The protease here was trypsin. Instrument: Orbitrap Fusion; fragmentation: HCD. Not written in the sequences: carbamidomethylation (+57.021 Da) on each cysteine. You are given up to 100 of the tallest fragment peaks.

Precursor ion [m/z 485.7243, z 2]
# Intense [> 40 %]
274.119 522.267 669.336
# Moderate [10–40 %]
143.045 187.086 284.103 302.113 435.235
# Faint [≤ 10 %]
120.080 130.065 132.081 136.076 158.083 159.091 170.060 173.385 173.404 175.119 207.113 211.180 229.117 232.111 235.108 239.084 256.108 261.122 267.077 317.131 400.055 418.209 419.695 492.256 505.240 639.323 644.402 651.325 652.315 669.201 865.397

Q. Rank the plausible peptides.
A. DWFSPYR
Estimated confidence: 99%

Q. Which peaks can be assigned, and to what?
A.
* 175.12 = y1
* 435.24 = y3
* 522.27 = y4
* 669.34 = y5
* 302.11 = b2
* 418.21 = y3-NH3
* 505.24 = y4-NH3
* 651.33 = y5-H2O
* 652.32 = y5-NH3
* 419.70 = y6-NH3^2+
* 284.10 = b2-H2O
* 274.12 = a2
* 207.11 = internal FS-CO
* 235.11 = internal FS
* 261.12 = internal PY
* 120.08 = F immonium
* 136.08 = Y immonium
* 159.09 = W immonium

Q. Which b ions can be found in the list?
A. b2.